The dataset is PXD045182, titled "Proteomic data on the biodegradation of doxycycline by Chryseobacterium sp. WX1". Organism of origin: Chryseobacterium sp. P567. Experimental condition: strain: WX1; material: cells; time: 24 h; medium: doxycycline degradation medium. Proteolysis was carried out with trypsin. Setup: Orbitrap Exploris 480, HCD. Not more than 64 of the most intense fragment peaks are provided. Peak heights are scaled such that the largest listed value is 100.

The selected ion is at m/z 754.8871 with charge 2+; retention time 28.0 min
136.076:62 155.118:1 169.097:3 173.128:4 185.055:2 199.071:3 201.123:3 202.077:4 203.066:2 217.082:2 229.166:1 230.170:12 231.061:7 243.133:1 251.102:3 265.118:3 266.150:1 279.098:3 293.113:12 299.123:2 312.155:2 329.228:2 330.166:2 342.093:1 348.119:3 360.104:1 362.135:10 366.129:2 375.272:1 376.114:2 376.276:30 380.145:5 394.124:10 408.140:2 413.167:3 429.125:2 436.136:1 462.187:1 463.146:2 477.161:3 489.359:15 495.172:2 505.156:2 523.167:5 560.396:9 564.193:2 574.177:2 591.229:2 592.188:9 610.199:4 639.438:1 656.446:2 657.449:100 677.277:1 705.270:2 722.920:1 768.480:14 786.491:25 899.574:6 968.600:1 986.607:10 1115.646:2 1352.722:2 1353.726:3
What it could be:
- DDYESIEPAIK[TMT6plex], probability 99%
Mass error: -0.8 ppm; Bond coverage: 9 of 10; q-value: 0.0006; Neutral mass: 1507.760 Da; Residues whose order the peaks leave open: none
Fragment matches: 136.076 Y immonium, 169.097 internal PA, 173.128 internal SI-CO, 199.071 internal ES-H2O, 201.123 internal SI, 203.066 a2, 217.082 internal ES, 230.170 tag ion, 231.061 b2, 243.133 internal IE, 251.102 internal DY-CO, 265.118 internal YE-CO, 279.098 internal DY, 293.113 internal YE, 312.155 internal ESI-H2O, 330.166 internal ESI, 362.135 internal YES-H2O, 366.129 a3, 376.114 b3-H2O, 376.276 y1, 380.145 internal YES, 394.124 b3, 408.140 internal DYE, 489.359 y2, 495.172 a4, 505.156 b4-H2O, 523.167 b4, 560.396 y3, 592.188 b5-H2O, 610.199 b5, 639.438 y4-H2O, 657.449 y4, 705.270 b6-H2O, 768.480 y5-H2O, 786.491 y5, 899.574 y6, 968.600 y7-H2O, 986.607 y7, 1115.646 y8